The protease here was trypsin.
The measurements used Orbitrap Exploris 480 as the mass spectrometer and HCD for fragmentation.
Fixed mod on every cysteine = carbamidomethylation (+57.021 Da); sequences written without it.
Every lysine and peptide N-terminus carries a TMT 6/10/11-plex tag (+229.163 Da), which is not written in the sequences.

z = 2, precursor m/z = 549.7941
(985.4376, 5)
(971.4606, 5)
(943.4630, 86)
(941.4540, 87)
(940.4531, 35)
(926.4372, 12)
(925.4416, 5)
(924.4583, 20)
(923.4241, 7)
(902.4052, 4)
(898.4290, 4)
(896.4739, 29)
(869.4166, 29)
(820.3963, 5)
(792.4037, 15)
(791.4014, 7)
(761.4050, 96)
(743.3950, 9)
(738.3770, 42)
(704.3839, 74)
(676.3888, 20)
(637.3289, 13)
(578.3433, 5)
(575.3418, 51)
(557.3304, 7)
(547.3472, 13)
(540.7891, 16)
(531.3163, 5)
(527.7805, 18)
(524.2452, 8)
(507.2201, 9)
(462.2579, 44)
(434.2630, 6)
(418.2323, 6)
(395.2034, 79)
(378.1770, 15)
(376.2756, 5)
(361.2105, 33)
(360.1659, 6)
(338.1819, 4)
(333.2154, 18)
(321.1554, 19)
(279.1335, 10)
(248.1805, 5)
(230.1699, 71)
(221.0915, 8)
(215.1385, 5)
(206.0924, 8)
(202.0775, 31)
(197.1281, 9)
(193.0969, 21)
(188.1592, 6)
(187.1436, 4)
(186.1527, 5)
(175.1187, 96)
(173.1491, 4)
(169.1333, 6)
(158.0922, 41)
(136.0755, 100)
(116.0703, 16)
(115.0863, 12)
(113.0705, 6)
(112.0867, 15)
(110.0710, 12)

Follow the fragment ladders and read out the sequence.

Neutral mass 1097.574 Da (precursor m/z 549.7941, 2+).

y ladder (C-terminus first), start = water + proton (19.018):
y1 175.1187: +156.1009 = R
y2 338.1819: +163.0632 = Y
y3 395.2034: +57.0215 = G
y4 524.2452: +129.0418 = E
y5 637.3289: +113.0837 = L/I
y6 738.3770: +101.0481 = T
Delta mass, final y ion to intact peptide (MH+): 360.20 = M with the terminal +229.16

Start at 1.007 (a proton) and follow the b series from the N-terminus:
b1 361.2105: +360.2032 = M with the terminal +229.16
b2 462.2579: +101.0474 = T
b3 575.3418: +113.0839 = L/I
b4 704.3839: +129.0421 = E
b5 761.4050: +57.0211 = G
From the last b ion up to MH+ less water: 319.17 = a gap, perhaps R + Y

The peptide that matches is MTLEGYR, with a calculated mass of 1097.574 Da. The masses do not tell L from I, so that choice is not read from the ladders.

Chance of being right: 0.99
Assignments:
112.0867,immonium R-NH3
136.0755,immonium Y
158.0922,y1-NH3
175.1187,y1
187.1436,int TL-CO
193.0969,int GY-CO
197.1281,int TL-H2O
215.1385,int TL
221.0915,int GY
230.1699,whole tag
321.1554,y2-NH3
333.2154,a1
338.1819,y2
361.2105,b1
378.1770,y3-NH3
395.2034,y3
434.2630,a2
462.2579,b2
507.2201,y4-NH3
524.2452,y4
540.7891,p-H2O++
547.3472,a3
557.3304,b3-H2O
575.3418,b3
637.3289,y5
676.3888,a4
704.3839,b4
738.3770,y6
743.3950,b5-H2O
761.4050,b5